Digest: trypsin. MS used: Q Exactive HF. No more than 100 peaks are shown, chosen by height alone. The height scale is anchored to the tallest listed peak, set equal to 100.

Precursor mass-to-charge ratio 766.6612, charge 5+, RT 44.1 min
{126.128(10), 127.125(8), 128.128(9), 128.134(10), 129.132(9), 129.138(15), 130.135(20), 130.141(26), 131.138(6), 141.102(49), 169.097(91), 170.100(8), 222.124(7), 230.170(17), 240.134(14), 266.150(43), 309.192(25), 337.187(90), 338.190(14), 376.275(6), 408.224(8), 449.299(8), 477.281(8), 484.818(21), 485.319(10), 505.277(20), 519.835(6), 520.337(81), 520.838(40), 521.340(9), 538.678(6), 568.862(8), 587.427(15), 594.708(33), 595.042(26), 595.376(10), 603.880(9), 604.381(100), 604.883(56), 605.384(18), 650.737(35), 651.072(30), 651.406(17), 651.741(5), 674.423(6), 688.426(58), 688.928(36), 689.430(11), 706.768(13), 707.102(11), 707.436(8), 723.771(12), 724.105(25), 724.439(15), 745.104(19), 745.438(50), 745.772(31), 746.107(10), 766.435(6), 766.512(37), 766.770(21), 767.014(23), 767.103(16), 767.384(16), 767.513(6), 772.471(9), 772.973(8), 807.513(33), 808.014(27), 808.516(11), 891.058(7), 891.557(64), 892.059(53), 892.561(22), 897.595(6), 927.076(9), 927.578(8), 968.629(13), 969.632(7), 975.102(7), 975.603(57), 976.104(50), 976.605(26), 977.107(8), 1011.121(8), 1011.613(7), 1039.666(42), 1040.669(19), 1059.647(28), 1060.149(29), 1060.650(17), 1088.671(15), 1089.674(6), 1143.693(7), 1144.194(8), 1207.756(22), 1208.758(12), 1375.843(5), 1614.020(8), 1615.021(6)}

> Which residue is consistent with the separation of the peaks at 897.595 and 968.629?
The distance between the peaks is 71.034, which fits the residue mass of alanine (A), 71.037.

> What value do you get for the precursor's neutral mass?
3828.270 Da. Working: subtract the proton mass 1.00728 from the m/z, then multiply by 5.

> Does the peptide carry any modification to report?
Yes. To report: a TMT 6/10/11-plex tag on the N-terminus, a TMT 6/10/11-plex tag on K1, a TMT 6/10/11-plex tag on K24, a TMT 6/10/11-plex tag on K26 and a TMT 6/10/11-plex tag on K29.

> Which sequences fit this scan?
#1 (tmt)-K(tmt)PAAAAAPAPAPAPAPAPAPAPAK(tmt)PK(tmt)EEK(tmt): high

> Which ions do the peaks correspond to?
reporter 126.128, reporter 127.125, reporter 128.128, reporter 128.134, reporter 129.132, reporter 129.138, reporter 130.135, reporter 130.141, reporter 131.138, int(PA-CO) 141.102, int(PA) 169.097, int(PA) isotope 170.100, intact tag 230.170, int(PAA) 240.134, int(PAP) 266.150, int(APAP) 337.187, int(APAP) isotope 338.190, y1 376.275, b5++ 449.299, b6++ 484.818, b6++ isotope 485.319, int(PAPAPA) 505.277, b7++ 520.337, b7++ isotope 520.838, b7++ 2nd isotope 521.340, y8+++ 538.678, b8++ 568.862, b1 587.427, y10+++ 594.708, y10+++ isotope 595.042, y10+++ 2nd isotope 595.376, b9++ 604.381, b9++ isotope 604.883, b9++ 2nd isotope 605.384, y12+++ 650.737, y12+++ isotope 651.072, y12+++ 2nd isotope 651.406, y12+++ 3rd isotope 651.741, y13+++ 674.423, b11++ 688.426, b11++ isotope 688.928, b11++ 2nd isotope 689.430, y14+++ 706.768, y14+++ isotope 707.102, y14+++ 2nd isotope 707.436, b13++ 772.471, b13++ isotope 772.973, y8++ 807.513, y8++ isotope 808.014, y8++ 2nd isotope 808.516, y10++ 891.557, y10++ isotope 892.059, y10++ 2nd isotope 892.561, b5 897.595, y11++ 927.076, y11++ isotope 927.578, b6 968.629, b6 isotope 969.632, y12++ 975.603, y12++ isotope 976.104, y12++ 2nd isotope 976.605, y12++ 3rd isotope 977.107, y13++ 1011.121, y13++ isotope 1011.613, b7 1039.666, b7 isotope 1040.669, y14++ 1059.647, y14++ isotope 1060.149, y14++ 2nd isotope 1060.650, y5 1088.671, y5 isotope 1089.674, y16++ 1143.693, y16++ isotope 1144.194, b9 1207.756, b9 isotope 1208.758, b11 1375.843, y8 1614.020, y8 isotope 1615.021

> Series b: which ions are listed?
b1, b5, b6, b7, b8, b9, b11 and b13.